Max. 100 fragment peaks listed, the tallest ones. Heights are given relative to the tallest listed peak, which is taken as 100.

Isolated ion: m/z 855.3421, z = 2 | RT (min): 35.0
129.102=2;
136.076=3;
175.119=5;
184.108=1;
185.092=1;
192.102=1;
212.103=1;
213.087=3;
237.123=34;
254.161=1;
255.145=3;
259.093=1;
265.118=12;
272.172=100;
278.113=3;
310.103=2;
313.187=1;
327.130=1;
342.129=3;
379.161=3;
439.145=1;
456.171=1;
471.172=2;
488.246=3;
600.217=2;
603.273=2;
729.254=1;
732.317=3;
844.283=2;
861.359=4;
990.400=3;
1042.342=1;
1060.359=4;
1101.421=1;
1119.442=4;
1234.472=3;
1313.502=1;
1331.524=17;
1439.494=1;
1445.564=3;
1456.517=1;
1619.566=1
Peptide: TYNPDEEEEDTDPR
How sure: very strong
Close rivals: none
Mods: none; Chemical formula: C69H100N18O33; Calculated mass: 1708.6700 Da; Source protein: cAMP-dependent protein kinase type II-alpha regulatory subunit (PRKAR2A, P13861)
Assigned peaks:
- 136.076: imm. Y
- 175.119: y1
- 184.108: int. NP-CO
- 185.092: int. PD-CO
- 212.103: int. NP
- 213.087: int. PD
- 237.123: a2
- 254.161: y2-H2O
- 255.145: y2-NH3
- 259.093: int. EE
- 265.118: b2
- 272.172: y2
- 278.113: int. YN
- 327.130: int. NPD
- 342.129: int. PDE
- 379.161: b3
- 456.171: int. NPDE
- 471.172: int. PDEE
- 488.246: y4
- 600.217: int. PDEEE
- 603.273: y5
- 729.254: int. PDEEEE
- 732.317: y6
- 861.359: y7
- 990.400: y8
- 1119.442: y9
- 1234.472: y10
- 1313.502: y11-H2O
- 1331.524: y11
- 1445.564: y12

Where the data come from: Species of origin: Homo sapiens. Conditions of this sample: clinical group: histologically normal; time: adult; material: gallbladder; extract: basic reversed-phase peptide fractionation; method: basic reversed-phase fractionation, LTQ Orbitrap Elite; fraction: 08. Fragmentation was done with HCD.